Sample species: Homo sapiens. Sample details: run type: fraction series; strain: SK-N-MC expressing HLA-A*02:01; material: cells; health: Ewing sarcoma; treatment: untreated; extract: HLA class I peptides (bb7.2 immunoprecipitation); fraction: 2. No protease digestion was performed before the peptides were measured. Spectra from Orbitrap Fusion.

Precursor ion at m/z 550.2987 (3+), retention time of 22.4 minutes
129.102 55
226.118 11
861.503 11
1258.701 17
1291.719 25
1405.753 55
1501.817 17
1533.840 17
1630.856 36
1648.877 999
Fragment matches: 861.503 y7; 1291.719 y11; 1405.753 y12; 1533.840 y13; 1501.817 b13; 226.118 b2-18; 1648.877 precursor
Peptide candidates: {"DKNTDTLSKKELKE": "fairly confident, 90%"}
PTMs: none; Calculated monoisotopic mass: 1647.8679 Da; Cleavages seen: 5 of 13; Protein: Filaggrin (FLG, P20930); Measured neutral mass: 1647.874 Da; Stretches of unproven order: T4-L7, S8-K13